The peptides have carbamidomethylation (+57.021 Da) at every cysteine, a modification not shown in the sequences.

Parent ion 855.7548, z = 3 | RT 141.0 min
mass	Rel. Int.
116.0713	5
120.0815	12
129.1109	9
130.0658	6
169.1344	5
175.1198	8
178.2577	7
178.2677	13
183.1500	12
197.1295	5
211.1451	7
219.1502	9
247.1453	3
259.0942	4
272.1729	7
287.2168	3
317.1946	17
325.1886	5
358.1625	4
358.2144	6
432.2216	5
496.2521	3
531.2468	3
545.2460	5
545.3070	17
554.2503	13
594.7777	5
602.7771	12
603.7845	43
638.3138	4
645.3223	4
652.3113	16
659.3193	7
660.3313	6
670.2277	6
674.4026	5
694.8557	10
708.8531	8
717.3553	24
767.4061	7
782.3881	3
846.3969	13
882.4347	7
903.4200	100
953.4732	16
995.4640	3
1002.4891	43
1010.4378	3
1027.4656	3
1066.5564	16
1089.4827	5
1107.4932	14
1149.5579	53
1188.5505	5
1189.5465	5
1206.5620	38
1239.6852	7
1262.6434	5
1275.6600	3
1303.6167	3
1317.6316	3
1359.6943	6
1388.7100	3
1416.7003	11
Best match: VPVQIHGMDNDPIFVGEGDIDAAR (prob. 98%)
Mods: none
Chemical formula: C111H173N31O37S
Theoretical neutral mass: 2564.2329 Da
Mass error: +3.8 ppm
Explained intensity: 73%
Bonds covered: 14 of 23
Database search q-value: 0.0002
Protein match: Hypothetical conserved protein (RHE_CH02612, Q2K702)
Order taken from the database: V1-P2, V3-H6, G7-D11
What each peak is: {"120.0815": "Imm-F", "169.1344": "a_2", "175.1198": "y_1", "183.1500": "int PI-28", "197.1295": "b_2", "211.1451": "int PI", "219.1502": "int FV-28", "247.1453": "int FV", "317.1946": "y_3", "325.1886": "int PVQ", "358.2144": "int PIF", "432.2216": "y_4", "545.3070": "y_5", "594.7777": "b_11-18(2+)", "603.7845": "b_11(2+)", "652.3113": "b_12(2+)", "660.3313": "y_6", "674.4026": "b_6", "708.8531": "b_13(2+)", "717.3553": "y_7", "782.3881": "b_14(2+)", "846.3969": "y_8", "903.4200": "y_9", "953.4732": "b_18(2+)", "1002.4891": "y_10", "1149.5579": "y_11", "1188.5505": "b_11-18", "1189.5465": "b_11-18 13C", "1206.5620": "b_11", "1262.6434": "y_12", "1303.6167": "b_12", "1359.6943": "y_13", "1388.7100": "a_13", "1416.7003": "b_13"}

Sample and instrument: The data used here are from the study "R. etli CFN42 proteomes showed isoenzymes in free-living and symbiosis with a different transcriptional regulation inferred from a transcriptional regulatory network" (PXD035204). The material is from Rhizobium etli CFN 42. Recorded for this sample: strain: CFN42; material: bacteroids from root nodules; setting: symbiosis with Phaseolus vulgaris; time: 18 days post-inoculation. Digested with trypsin. Fragment spectra were generated by HCD and measured on LTQ.